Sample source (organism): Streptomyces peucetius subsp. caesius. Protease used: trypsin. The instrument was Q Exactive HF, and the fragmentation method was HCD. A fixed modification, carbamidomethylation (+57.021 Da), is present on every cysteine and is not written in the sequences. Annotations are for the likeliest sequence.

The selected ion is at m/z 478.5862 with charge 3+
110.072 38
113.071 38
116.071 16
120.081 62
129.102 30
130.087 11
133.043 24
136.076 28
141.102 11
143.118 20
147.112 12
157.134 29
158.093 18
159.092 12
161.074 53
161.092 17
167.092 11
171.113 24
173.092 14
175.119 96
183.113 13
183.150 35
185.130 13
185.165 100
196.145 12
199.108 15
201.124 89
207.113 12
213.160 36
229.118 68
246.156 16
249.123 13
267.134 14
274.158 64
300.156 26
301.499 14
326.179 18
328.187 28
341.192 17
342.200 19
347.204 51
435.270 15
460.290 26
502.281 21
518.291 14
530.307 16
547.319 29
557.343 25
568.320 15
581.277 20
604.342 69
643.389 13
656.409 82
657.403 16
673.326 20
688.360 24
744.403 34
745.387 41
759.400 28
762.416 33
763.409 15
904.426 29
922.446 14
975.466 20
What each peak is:
175.12 → y1
246.16 → y2
347.20 → y3
460.29 → y4
547.32 → y5
604.34 → y6
762.42 → y8
922.45 → y9
213.16 → b2
328.19 → b3
158.09 → y1-NH3
688.36 → y7-NH3
744.40 → y8-H2O
745.39 → y8-NH3
904.43 → y9-H2O
975.47 → y10-H2O
185.17 → a2
300.16 → internal DLA
342.20 → internal LDL
133.04 → Imm-C(cam)
Match: VLDLACGTGSITAR
P(correct): 0.99
Competing matches: none close
Monoisotopic mass: 1432.7344 Da | Mass error: +1.6 ppm | Matched intensity: 40% | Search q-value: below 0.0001 | Measured neutral mass: 1432.737 Da | Stretches of unproven order: V1-L2, L4-A5, G7-T8